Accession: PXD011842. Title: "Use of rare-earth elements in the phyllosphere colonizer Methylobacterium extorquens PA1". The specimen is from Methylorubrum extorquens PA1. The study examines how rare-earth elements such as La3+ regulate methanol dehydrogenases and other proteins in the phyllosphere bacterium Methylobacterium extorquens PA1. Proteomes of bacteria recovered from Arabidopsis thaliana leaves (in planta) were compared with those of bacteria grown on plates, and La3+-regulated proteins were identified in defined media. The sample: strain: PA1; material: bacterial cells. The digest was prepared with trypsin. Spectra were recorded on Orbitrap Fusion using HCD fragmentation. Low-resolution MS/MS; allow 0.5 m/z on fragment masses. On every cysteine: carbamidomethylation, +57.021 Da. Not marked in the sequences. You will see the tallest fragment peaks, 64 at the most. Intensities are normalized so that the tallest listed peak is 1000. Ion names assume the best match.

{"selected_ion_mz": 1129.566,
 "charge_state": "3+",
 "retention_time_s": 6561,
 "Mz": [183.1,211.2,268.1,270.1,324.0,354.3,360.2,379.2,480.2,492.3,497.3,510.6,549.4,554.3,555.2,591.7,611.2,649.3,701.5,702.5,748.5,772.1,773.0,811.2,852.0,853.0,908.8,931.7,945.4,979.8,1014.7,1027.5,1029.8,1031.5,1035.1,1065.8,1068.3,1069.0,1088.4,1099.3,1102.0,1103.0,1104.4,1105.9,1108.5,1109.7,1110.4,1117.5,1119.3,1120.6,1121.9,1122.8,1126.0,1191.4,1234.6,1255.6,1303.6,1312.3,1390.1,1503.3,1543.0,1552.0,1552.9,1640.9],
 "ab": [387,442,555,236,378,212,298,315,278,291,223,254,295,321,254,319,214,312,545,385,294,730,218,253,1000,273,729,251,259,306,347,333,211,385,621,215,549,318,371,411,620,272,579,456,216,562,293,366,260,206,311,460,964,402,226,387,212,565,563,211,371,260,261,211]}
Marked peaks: b_3-H2O 268.1 | y_4 360.2 | y_5-NH3 480.2 | y_5 497.3 | y_6 554.3 | y_7 701.5 | y_16 2+ 772.1 | y_17 2+ 852.0 | y_18 2+ 908.8 | y_21 2+ 1068.3 | b_20 2+ 1108.5 | b_12-H2O 1234.6 | y_24 2+ 1255.6 | y_27 2+ 1390.1 | b_30 2+ 1543.0
Best candidate: VSVPILGVIENMATFICPNCGAASAIFGHGGAR 90%
Calculated monoisotopic mass: 3385.6734 Da
Neutral mass: 3385.676 Da
Order not fixed by the main ion series: V1-L6, G7-I9, E10-M12, A13-F15, P18-C20, G21-I26, G31-R33